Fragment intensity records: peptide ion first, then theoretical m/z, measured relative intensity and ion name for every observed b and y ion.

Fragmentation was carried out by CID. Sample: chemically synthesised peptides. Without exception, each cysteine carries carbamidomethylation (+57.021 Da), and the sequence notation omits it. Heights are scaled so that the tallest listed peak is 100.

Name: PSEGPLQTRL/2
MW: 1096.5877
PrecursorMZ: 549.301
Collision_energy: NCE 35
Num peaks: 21
185.0921 14 b2
288.2030 12 y2
314.1347 13 b3
364.2267 6 y6++
371.1561 19 b4
389.2507 39 y3
392.7374 6 y7++
457.2587 17 y8++
468.2089 7 b5
483.7538 94 b9++
500.7747 24 y9++
517.3093 41 y4
581.2930 8 b6
630.3933 8 y5
709.3515 55 b7
727.4461 73 y6
784.4676 100 y7
810.3992 4 b8
913.5101 68 y8
966.5003 5 b9
1000.5422 44 y9

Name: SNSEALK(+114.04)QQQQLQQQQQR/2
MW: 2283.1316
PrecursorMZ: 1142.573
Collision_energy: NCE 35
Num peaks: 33
431.2361 16 y3
489.1940 2 b5
550.7702 1 b9++
559.2947 36 y4
592.8102 2 y9++
602.2780 7 b6
687.3533 76 y5
799.4001 4 b13++
815.4119 100 y6
841.9377 31 y12++
844.4159 31 b7
898.4797 25 y13++
928.4959 79 y7
933.9983 36 y14++
972.4745 23 b8
998.5196 10 y15++
1042.0356 36 y16++
1056.5544 73 y8
1099.0570 2 y17++
1100.5331 21 b9
1184.6130 56 y9
1228.5917 19 b10
1312.6716 68 y10
1356.6503 26 b11
1440.7302 96 y11
1469.7343 46 b12
1597.7928 32 b13
1682.8682 29 y12
1725.8514 20 b14
1795.9521 4 y13
1853.9100 19 b15
1866.9893 1 y14
1981.9686 10 b16

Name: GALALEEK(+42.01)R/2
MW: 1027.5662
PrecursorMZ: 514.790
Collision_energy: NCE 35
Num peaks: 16
175.1190 7 y1
242.1499 23 b3
313.1870 39 b4
345.2245 16 y2
358.7005 1 y5++
394.2191 5 y6++
426.2711 57 b5
450.7611 40 y7++
474.2671 36 y3
555.3137 21 b6
603.3097 100 y4
684.3563 10 b7
716.3937 77 y5
787.4308 42 y6
854.4618 17 b8
900.5149 2 y7

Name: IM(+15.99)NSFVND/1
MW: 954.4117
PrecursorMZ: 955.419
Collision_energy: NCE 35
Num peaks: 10
347.1561 3 y3
375.1697 11 b3
462.2017 12 b4
494.2245 5 y4
581.2566 13 y5
609.2701 36 b5
695.2995 31 y6
708.3385 100 b6
822.3815 75 b7
842.3349 4 y7

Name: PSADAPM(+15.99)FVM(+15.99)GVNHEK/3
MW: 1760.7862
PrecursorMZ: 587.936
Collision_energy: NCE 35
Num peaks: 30
185.0921 3 b2
256.1292 6 b3
276.1554 6 y2
313.6665 3 y5++
342.1772 5 y6++
371.1561 12 b4
413.2143 5 y3
415.6949 11 y7++
442.1932 17 b5
465.2291 9 y8++
527.2573 22 y4
538.7633 15 y9++
539.2460 14 b6
612.2810 8 y10++
626.3256 6 y5
660.8074 100 y11++
683.3471 37 y6
686.2814 20 b7
696.3259 55 y12++
743.8263 14 b14++
753.8394 35 y13++
789.3580 48 y14++
808.3476 20 b15++
830.3825 42 y7
832.8740 22 y15++
833.3498 48 b8
929.4509 6 y8
932.4182 9 b9
1076.5193 5 y9
1079.4536 3 b10

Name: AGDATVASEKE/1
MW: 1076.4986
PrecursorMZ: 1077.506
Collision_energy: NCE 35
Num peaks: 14
405.1980 2 y3
416.1776 3 b5
492.2300 33 y4
515.2460 25 b6
563.2672 75 y5
586.2831 19 b7
662.3356 37 y6
673.3151 14 b8
763.3832 23 y7
802.3577 48 b9
834.4203 100 y8
930.4527 57 b10
949.4473 19 y9
1006.4688 9 y10

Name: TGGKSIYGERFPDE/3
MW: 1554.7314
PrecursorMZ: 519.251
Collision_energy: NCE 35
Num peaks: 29
148.0604 2 y1
159.0764 1 b2
263.0874 5 y2
272.6581 1 b6++
332.1585 1 y5++
344.1928 2 b4
354.1898 9 b7++
360.1401 18 y3
382.7005 3 b8++
396.6798 2 y6++
425.1905 18 y7++
431.2249 2 b5
447.2218 7 b9++
506.7222 2 y8++
507.2086 43 y4
525.2723 8 b10++
544.3090 11 b6
563.2642 1 y9++
598.8066 69 b11++
606.7802 3 y10++
647.3329 22 b12++
663.3097 10 y5
699.3384 31 y12++
704.8464 100 b13++
707.3723 11 b7
727.8492 13 y13++
764.3937 3 b8
792.3522 8 y6
849.3737 17 y7

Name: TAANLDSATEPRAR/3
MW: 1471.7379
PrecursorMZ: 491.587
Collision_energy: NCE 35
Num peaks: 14
173.0921 8 b2
244.1292 2 b3
250.1586 1 y4++
358.1721 2 b4
365.2037 2 y6++
400.7223 2 y7++
444.2383 7 y8++
471.2562 7 b5
501.7518 25 y9++
558.2938 13 y10++
586.2831 1 b6
615.3153 24 y11++
650.8339 100 y12++
686.3524 4 y13++